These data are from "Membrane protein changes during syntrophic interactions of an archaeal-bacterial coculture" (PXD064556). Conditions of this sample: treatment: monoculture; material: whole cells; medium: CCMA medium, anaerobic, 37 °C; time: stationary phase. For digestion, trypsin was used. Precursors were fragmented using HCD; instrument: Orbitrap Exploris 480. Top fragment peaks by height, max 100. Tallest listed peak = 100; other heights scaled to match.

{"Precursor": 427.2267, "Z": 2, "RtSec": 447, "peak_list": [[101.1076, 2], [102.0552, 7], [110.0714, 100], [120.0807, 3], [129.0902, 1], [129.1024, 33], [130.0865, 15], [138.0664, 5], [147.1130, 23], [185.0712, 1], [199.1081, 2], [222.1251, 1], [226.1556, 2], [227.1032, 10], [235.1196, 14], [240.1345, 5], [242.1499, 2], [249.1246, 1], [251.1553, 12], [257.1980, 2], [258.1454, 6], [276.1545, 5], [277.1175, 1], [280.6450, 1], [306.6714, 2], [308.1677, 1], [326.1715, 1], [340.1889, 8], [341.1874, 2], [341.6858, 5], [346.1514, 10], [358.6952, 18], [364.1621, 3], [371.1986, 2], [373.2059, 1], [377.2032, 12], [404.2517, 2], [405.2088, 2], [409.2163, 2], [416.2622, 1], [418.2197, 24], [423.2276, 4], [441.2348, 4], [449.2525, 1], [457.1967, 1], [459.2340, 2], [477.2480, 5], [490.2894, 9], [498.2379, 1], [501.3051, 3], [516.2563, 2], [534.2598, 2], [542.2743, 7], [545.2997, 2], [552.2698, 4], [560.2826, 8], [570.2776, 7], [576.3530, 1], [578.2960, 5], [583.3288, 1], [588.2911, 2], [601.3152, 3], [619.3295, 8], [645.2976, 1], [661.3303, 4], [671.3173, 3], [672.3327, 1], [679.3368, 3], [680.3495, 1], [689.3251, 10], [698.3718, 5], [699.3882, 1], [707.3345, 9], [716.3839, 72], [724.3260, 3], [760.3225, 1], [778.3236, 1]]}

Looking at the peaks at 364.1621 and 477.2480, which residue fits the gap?
The spacing comes out at 113.0859. That corresponds to leucine or isoleucine (L/I), residue mass 113.0841.

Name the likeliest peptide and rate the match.
1) HPEITEK, 99%

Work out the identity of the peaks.
147.1130 y(1)+, 276.1545 y(2)+, 377.2032 y(3)+, 490.2894 y(4)+, 619.3295 y(5)+, 716.3839 y(6)+, 358.6952 y(6)++, 235.1196 b(2)+, 364.1621 b(3)+, 477.2480 b(4)+, 578.2960 b(5)+, 707.3345 b(6)+, 129.1024 y(1)-H2O+, 130.0865 y(1)-NH3+, 258.1454 y(2)-H2O+, 601.3152 y(5)-H2O+, 698.3718 y(6)-H2O+, 346.1514 b(3)-H2O+, 459.2340 b(4)-H2O+, 560.2826 b(5)-H2O+, 280.6450 b(5)-H2O++, 689.3251 b(6)-H2O+, 449.2525 a(4)+, 418.2197 precursor-H2O++, 199.1081 int. PE-CO, 227.1032 int. PE, 340.1889 int. PEI, 441.2348 int. PEIT, 570.2776 int. PEITE, 101.1076 imm(K), 102.0552 imm(E), 110.0714 imm(H)
Apparently also in the isolation window: EKFEEDPKEK (3+), giving 404.2517 y(3)+, 501.3051 y(4)+, 534.2598 b(4)+, 778.3236 b(6)+